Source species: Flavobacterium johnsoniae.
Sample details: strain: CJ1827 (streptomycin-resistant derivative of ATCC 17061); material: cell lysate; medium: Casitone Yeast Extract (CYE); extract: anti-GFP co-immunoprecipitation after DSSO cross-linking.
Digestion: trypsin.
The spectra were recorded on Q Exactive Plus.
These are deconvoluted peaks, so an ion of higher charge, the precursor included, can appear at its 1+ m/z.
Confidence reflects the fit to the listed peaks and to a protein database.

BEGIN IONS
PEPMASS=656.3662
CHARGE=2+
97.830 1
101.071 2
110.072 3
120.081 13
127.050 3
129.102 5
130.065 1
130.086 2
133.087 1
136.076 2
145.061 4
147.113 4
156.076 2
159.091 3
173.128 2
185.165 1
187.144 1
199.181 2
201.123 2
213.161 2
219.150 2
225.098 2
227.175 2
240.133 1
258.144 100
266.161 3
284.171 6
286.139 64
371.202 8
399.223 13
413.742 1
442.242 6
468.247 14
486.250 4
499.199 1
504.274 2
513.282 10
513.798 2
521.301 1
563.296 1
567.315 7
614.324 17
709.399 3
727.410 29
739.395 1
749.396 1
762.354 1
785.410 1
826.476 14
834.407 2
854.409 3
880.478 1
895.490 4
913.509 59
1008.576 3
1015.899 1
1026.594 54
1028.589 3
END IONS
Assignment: (+57.02)-DLLSVLTAASHK
Certainty: very low, 35%
Other candidates: D(+57.02)LLSVLTAASHK (very low, 35%)
These differ only in where the modification sits.
Fragment annotation (best match): a(2) (258.144), b(2) (286.139), y(9) (913.509), y(10) (1026.594), y(7) (727.410), y(6) (614.324), y(8) (826.476), b(4)-H2O (468.247), b(3) (399.223), y(5) (513.282), y(3) (371.202), b(5)-H2O (567.315), y(4) (442.242), y(2) (284.171), y(1)-H2O (129.102), b(4) (486.250), y(9)-H2O (895.490), a(1) (145.061), y(1) (147.113), y(7)-H2O (709.399), y(10)-H2O (1008.576), H immonium (110.072), y(2)-H2O (266.161), internal LS-CO (173.128), y(10)²⁺ (513.798), internal LS (201.123), internal LL-CO (199.181), internal VL (213.161), internal LL (227.175), y(1)-NH3 (130.086), internal SH (225.098), internal VL-CO (185.165), y(8)²⁺ (413.742)